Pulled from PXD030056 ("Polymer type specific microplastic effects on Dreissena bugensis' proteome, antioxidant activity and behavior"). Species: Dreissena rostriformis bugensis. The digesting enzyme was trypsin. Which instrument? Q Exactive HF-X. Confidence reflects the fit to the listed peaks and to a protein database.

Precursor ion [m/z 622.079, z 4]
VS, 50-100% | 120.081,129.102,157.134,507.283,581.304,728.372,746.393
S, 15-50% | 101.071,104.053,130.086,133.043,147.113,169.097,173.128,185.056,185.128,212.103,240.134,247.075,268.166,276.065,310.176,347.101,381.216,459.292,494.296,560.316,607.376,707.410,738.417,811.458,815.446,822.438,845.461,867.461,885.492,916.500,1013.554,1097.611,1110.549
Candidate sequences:
  AIC(cam)DASVFPAVKEKGKPN(-nh3)MVVNK (35%)
  none of these (65%)
Neutral mass: 2484.287 Da
Matched peaks:
immonium M: 104.05
immonium F: 120.08
y1-18: 129.10
y1-17: 130.09
immonium C(cam): 133.04
y1: 147.11
a2: 157.13
b2: 185.13
internal PAV: 268.17
internal C(cam)DA: 347.10
y4: 459.29
y15^2: 811.46
y19^2: 1013.55
y10: 1097.61